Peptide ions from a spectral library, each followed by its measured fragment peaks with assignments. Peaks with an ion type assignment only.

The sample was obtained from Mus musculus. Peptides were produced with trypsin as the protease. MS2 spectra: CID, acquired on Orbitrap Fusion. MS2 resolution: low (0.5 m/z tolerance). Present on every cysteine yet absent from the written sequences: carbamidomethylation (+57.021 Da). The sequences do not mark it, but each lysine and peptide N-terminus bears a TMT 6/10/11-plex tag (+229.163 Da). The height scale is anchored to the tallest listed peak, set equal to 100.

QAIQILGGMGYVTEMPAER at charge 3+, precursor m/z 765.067
* m/z:429.38 y:7 annotation:b2+
* m/z:472.32 y:100 annotation:y4+
* m/z:473.44 y:37 annotation:y4+ 13C
* m/z:576.84 y:7 annotation:y10++
* m/z:603.38 y:58 annotation:y5+
* m/z:604.35 y:20 annotation:y5+ 13C
* m/z:670.54 y:14 annotation:b4+
* m/z:671.50 y:6 annotation:b4+ 13C
* m/z:681.57 y:31 annotation:b11++
* m/z:731.19 y:37 annotation:b12++
* m/z:732.34 y:41 annotation:y6+
* m/z:733.38 y:11 annotation:y6+ 13C
* m/z:783.49 y:19 annotation:b5+
* m/z:833.47 y:35 annotation:y7+
* m/z:837.01 y:19 annotation:b14-H2O++
* m/z:896.69 y:8 annotation:b6+
* m/z:932.56 y:18 annotation:y8+
* m/z:953.65 y:6 annotation:b7+
* m/z:1152.64 y:7 annotation:y10+
How sure: 99%